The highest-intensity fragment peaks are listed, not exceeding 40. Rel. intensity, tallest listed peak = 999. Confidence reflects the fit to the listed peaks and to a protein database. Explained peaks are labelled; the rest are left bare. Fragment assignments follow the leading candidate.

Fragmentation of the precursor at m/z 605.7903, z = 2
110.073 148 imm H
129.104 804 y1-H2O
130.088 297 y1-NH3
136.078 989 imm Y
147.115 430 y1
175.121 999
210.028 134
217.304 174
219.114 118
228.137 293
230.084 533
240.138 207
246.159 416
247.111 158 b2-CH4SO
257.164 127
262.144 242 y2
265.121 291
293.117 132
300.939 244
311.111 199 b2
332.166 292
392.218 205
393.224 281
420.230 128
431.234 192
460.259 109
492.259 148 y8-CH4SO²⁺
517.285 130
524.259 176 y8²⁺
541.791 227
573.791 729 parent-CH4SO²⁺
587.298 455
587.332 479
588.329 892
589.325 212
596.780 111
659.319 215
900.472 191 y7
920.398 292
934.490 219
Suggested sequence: YM[Oxidation]QLHM[Oxidation]IDK, 99%
Mods: oxidation on M2 and oxidation on M6 | Molecular formula: C52H83N13O16S2 | Error: +11.4 ppm | Share of listed intensity explained: 36% | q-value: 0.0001 | Protein match: Glycine--tRNA ligase beta subunit (glyS, A0ABS7V3V9) | Position in protein: 664-672 | Neutral mass: 1209.566 Da

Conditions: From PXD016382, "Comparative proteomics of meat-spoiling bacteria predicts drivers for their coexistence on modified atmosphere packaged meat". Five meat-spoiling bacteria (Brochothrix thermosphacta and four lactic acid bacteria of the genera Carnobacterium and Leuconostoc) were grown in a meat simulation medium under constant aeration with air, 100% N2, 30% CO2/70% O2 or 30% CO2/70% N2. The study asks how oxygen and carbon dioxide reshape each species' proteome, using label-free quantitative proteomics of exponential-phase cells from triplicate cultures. Recorded for this sample: material: bacterial cells; medium: meat simulation medium; time: exponential growth phase. Protein cleavage by trypsin. Peptides were fragmented with HCD and the spectra were recorded on Q Exactive HF-X.